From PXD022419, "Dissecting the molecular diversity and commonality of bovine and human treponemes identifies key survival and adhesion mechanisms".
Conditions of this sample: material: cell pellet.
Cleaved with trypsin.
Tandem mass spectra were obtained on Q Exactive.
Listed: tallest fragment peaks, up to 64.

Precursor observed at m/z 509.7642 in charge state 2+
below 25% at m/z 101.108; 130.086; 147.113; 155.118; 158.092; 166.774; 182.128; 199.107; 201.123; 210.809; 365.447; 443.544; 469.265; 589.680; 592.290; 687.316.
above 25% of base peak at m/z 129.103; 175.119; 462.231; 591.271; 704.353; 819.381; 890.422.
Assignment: KADIESAER (secure)
Modifications: none
Elemental formula: C41H71N13O17
Calculated mass: 1017.5091 Da
Share of listed intensity explained: 62%
Backbone bonds with an ion: 6 of 8
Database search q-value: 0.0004
Neutral mass: 1017.514 Da
Peak annotations:
175.12	y1
462.23	y4
591.27	y5
704.35	y6
819.38	y7
890.42	y8
158.09	y1-NH3
182.13	b2-H2O
101.11	a1